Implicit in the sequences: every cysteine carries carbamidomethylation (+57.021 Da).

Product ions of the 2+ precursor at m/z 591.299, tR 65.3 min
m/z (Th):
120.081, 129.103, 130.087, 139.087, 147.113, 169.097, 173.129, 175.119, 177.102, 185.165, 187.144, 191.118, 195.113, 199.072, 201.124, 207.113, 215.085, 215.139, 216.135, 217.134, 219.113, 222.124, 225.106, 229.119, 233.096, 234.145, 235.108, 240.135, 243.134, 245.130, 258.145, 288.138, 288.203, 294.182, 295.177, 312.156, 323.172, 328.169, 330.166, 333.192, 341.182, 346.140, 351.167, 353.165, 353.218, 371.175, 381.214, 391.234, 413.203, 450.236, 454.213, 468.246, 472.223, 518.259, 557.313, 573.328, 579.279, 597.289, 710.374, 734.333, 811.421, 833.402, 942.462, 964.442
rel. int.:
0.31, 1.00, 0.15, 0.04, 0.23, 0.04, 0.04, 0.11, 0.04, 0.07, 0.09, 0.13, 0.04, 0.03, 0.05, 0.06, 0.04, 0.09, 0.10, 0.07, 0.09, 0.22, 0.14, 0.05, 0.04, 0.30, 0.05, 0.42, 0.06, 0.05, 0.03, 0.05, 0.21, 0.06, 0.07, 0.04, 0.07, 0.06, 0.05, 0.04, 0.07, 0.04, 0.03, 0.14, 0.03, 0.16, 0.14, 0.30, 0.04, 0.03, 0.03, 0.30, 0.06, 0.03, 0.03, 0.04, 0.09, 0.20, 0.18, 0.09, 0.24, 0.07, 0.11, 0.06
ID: (pyro)-QKMTLESFSK (0.99)
PTMs: cyclisation to pyroglutamate on the N-terminus | Elemental formula: C52H84N12O17S | Calculated mass: 1180.5798 Da | Bond coverage: 8 of 9 | From protein: Glutathione S-transferase omega-1 (Gsto1, O09131) | Measured neutral mass: 1180.583 Da
Annotation: immonium F = 120.081, y1-18 = 129.103, y1-17 = 130.087, y1 = 147.113, TL-28 internal = 187.144, SF-28 internal = 207.113, MT-18 internal = 215.085, TL internal = 215.139, y2-18 = 216.135, b2-18 = 222.124, MT internal = 233.096, y2 = 234.145, SF internal = 235.108, b2 = 240.135, LE internal = 243.134, LES-18 internal = 312.156, LES internal = 330.166, b3-18 = 353.165, b3 = 371.175, y3 = 381.214, y4-18 = 450.236, b4-18 = 454.213, y4 = 468.246, b4 = 472.223, y5-18 = 579.279, y5 = 597.289, y6 = 710.374, y7 = 811.421, y8 = 942.462
Looks chimeric with: AFMVTDDDIR (2+, m/z 591.78): y1 = 175.119, b2 = 219.113, y2 = 288.203, y4 = 518.259, y6 = 734.333, y7 = 833.402, y8 = 964.442

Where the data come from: Material from Mus musculus was analysed. Recorded for this sample: strain: C57BL/6J; material: isolated lung alveolar type 2 cells; genotype: wild type (WT/CreERT). Proteolysis was carried out with trypsin. Spectra were acquired by HCD fragmentation; the instrument was Q Exactive HF.